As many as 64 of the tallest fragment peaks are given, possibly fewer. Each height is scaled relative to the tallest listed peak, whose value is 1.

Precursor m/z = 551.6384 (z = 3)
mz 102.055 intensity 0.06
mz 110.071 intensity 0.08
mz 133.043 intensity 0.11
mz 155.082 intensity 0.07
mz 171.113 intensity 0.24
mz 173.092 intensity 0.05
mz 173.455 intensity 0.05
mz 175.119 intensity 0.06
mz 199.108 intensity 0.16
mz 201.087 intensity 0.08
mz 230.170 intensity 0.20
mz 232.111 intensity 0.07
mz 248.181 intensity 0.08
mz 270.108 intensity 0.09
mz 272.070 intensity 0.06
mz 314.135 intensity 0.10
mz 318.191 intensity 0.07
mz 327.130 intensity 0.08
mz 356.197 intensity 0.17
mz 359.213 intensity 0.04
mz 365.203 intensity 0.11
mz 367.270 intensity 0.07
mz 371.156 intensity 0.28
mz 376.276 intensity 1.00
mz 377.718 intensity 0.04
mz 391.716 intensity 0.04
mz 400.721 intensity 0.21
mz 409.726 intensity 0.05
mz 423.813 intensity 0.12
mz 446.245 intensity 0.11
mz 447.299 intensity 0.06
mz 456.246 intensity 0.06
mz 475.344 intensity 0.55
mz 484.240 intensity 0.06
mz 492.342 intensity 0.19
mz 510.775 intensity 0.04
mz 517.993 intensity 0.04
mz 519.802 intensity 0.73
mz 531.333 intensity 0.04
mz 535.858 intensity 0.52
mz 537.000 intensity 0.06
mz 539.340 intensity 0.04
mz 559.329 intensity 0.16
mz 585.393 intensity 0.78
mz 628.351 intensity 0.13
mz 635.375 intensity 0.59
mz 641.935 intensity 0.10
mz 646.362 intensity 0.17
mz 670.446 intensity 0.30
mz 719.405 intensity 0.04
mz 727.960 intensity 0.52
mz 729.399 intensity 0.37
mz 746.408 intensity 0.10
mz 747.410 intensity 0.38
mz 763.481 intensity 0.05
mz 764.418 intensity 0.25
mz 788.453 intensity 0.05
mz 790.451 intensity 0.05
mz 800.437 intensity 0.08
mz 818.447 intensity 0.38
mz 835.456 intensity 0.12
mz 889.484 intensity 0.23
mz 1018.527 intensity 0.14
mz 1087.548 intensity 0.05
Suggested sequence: [+229.1629]-ESLSTAAEC[+57.0215]VK[+229.1629]
Conf.: secure
Also possible: -
PTMs: a TMT 6/10/11-plex tag on the N-terminus, carbamidomethylation on C9 and a TMT 6/10/11-plex tag on K11
Molecular formula: C64[13C]8H123N15[15N]2O24S
Mass error: +4.7 ppm
Matched intensity: 48%
Backbone bonds with an ion: 10 of 10
Protein match: Exocyst complex component 8 (EXOC8, Q8IYI6)
Location: 513-523
Taxon: Homo sapiens
Order taken from the database: none
Fragment annotation:
ion	m/z
imm E	102.055
imm C(cam)	133.043
internal-TA-H2O	155.082
internal-TA	173.092
internal-AE	201.087
whole tag	230.170
y3^2	318.191
b1	359.213
y1	376.276
b2	446.245
y2	475.344
a3	531.333
b3	559.329
b4-H2O	628.351
y3	635.375
b4	646.362
b5-H2O	729.399
y4-H2O	746.408
b5	747.410
y4	764.418
a6	790.451
b6-H2O	800.437
b6	818.447
y5	835.456
b7	889.484
b8	1018.527

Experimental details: Sampled organism(s): Homo sapiens. Experimental condition: material: sperm from semen; clinical group: normal. Digested with trypsin. Mass spectrometer Orbitrap Fusion, fragmentation HCD.